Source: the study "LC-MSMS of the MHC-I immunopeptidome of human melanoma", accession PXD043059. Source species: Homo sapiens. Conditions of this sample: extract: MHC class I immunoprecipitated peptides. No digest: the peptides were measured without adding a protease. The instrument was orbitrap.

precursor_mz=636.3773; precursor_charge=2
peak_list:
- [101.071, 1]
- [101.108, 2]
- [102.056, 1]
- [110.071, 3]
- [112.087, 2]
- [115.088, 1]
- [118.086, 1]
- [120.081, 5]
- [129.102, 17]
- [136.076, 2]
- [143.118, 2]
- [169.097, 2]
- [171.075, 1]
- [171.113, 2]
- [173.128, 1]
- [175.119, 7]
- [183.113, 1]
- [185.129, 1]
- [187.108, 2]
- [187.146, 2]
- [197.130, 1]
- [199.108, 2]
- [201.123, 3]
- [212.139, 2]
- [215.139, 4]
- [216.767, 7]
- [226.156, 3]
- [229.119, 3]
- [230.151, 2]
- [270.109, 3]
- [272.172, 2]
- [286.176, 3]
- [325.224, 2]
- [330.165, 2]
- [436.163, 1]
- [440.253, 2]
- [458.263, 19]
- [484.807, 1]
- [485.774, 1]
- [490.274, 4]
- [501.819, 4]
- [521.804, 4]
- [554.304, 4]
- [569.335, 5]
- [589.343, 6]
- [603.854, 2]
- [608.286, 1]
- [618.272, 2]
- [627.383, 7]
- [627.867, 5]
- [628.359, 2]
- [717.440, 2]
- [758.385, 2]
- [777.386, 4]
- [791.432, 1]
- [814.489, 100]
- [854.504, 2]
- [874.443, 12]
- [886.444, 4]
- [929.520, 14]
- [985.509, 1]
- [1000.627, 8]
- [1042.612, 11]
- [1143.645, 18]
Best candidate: KTIDPKVAFPR
Certainty: secure
Modifications: none
Formula: C59H98N16O15
Theoretical neutral mass: 1270.7398 Da
Error: +0.2 ppm
Explained intensity: 68%
Order not shown by the fragments: A8-F9
Assignments: 101.108 is a1 | 112.087 is Imm-R-NH3 | 120.081 is Imm-F | 143.118 is VA-CO internal | 171.113 is VA internal | 175.119 is y1 | 187.146 is TI-CO internal | 197.130 is TI-H2O internal | 201.123 is ID-CO internal | 212.139 is b2-H2O | 215.139 is TI internal | 226.156 is PK internal | 229.119 is ID internal | 230.151 is b2 | 272.172 is y2 | 325.224 is b3-H2O | 330.165 is TID internal | 440.253 is b4-H2O | 458.263 is b4 | 490.274 is y4 | 521.804 is y9 2+ | 589.343 is y5 | 627.383 is precursor-H2O 2+ | 627.867 is precursor-NH3 2+ | 717.440 is y6 | 814.489 is y7 | 929.520 is y8 | 1042.612 is y9 | 1143.645 is y10